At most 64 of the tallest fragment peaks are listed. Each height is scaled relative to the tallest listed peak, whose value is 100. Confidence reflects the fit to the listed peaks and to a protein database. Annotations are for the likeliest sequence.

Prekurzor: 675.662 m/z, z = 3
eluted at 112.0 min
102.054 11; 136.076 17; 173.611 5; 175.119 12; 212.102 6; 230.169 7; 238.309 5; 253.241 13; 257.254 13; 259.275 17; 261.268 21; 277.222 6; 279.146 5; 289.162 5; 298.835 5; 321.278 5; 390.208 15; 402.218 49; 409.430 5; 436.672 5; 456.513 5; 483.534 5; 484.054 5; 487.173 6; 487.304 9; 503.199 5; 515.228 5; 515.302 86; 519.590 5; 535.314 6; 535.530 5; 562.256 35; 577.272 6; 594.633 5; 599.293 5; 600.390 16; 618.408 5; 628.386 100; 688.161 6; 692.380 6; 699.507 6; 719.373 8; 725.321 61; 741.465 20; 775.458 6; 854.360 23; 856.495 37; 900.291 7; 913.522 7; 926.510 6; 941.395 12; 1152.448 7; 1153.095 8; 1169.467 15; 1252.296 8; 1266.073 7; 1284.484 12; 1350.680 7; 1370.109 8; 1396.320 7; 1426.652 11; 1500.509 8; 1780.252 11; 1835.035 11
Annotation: 175.119 (y1) | 289.162 (y2) | 390.208 (y3) | 562.256 (y5) | 725.321 (y6) | 854.360 (y7) | 941.395 (y8) | 402.218 (b2) | 515.302 (b3) | 628.386 (b4) | 741.465 (b5) | 856.495 (b6) | 913.522 (b7) | 1152.448 (y11-NH3) | 487.304 (a3) | 600.390 (a4) | 102.054 (imm E) | 136.076 (imm Y) | 230.169 (intact tag)
Sequence: (tmt)-GDIIIDGGNSEYGDTNR
Confidence: very high
Modified residues: a TMT 6/10/11-plex tag on the N-terminus; Theoretical neutral mass: 2023.9650 Da; Share of listed intensity explained: 61%; Bonds covered: 13 of 16; Protein: 6-phosphogluconate dehydrogenase, decarboxylating (MGAL_10B021916, A0A8B6H4C2); Residues: 142-158; Observed mass: 2023.964 Da

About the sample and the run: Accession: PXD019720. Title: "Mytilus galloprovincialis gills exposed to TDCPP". The sample derives from Mytilus galloprovincialis. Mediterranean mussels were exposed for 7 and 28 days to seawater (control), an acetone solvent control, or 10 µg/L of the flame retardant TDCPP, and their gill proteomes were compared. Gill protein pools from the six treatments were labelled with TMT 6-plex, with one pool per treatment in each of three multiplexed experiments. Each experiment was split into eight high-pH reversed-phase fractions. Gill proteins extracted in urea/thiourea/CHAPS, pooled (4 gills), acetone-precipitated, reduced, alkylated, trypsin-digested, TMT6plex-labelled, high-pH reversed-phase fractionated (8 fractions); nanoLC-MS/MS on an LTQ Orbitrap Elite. Experimental condition: run type: fraction series; material: gills; mixed conditions: control, solvent control (acetone) and TDCPP 10 µg/L at 7 and 28 days; extract: high pH reversed-phase peptide fraction; fraction: fraction 1. The proteins were cleaved with trypsin. Instrument | LTQ Orbitrap Elite.